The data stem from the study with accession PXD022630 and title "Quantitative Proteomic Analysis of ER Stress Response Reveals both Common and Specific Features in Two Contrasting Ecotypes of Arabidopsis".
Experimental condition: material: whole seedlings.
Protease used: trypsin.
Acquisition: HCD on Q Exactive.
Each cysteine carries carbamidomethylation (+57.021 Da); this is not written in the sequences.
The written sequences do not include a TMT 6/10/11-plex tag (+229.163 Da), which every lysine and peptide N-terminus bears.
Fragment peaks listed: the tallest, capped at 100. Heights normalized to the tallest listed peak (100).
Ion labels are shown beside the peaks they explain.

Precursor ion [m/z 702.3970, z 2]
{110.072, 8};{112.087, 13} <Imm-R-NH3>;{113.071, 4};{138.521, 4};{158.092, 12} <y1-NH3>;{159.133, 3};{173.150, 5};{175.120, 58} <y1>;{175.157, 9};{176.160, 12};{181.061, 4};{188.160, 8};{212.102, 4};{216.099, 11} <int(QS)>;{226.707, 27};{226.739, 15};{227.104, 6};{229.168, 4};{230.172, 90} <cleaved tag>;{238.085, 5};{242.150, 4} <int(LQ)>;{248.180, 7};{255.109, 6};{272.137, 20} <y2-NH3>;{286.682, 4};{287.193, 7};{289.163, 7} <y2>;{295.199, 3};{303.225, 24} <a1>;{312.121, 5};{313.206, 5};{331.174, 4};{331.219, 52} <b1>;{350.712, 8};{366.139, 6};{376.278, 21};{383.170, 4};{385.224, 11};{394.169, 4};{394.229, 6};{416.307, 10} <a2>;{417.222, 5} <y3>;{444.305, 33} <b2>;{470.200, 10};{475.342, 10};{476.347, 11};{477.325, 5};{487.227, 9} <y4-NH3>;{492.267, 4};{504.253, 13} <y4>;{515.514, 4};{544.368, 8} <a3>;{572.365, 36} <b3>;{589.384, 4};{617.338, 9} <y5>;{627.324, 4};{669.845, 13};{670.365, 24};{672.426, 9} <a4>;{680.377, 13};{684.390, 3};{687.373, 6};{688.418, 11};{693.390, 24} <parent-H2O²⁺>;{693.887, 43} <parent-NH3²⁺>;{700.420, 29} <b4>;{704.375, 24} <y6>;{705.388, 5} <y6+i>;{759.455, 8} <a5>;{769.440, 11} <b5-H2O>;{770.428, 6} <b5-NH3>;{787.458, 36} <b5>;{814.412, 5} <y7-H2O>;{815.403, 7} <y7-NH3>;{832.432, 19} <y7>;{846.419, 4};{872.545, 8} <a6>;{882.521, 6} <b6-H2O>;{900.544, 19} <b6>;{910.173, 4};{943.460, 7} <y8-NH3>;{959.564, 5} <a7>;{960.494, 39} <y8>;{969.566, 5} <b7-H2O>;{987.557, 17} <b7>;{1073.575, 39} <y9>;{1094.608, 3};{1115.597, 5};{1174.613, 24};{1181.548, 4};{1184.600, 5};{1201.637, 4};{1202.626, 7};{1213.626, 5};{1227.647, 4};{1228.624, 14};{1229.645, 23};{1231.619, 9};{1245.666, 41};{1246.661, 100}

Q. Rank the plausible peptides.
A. TLQQSLSQNR
Match confidence: good

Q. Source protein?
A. Ubiquitin domain-containing protein DSK2b (DSK2B, Q9SII8), residues 451 to 460; it is shared, with other genes numbering 2.